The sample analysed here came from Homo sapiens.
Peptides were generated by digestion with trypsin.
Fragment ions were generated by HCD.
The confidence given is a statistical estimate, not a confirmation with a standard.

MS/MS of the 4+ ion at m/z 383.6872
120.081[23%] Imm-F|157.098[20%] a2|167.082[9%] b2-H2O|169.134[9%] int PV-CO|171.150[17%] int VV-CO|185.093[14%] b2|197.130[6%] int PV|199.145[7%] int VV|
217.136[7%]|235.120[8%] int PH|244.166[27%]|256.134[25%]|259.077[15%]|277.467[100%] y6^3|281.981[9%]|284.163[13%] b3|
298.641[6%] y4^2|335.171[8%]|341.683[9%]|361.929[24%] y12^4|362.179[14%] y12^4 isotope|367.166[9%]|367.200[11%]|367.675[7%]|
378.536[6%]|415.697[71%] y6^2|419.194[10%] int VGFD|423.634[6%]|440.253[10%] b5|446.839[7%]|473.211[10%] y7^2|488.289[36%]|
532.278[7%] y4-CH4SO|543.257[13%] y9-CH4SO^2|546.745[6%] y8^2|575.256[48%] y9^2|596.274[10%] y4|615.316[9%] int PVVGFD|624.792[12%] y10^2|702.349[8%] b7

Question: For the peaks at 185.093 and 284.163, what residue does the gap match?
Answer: The gap is 99.070, which matches valine (V), residue mass 99.068.

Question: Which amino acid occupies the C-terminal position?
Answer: R, arginine.

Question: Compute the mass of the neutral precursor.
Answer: 1530.720 Da, calculated as (m/z − 1.00728) × 4.

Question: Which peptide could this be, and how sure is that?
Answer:
1. SPVVGFDPHHHM(+15.99)R (99%)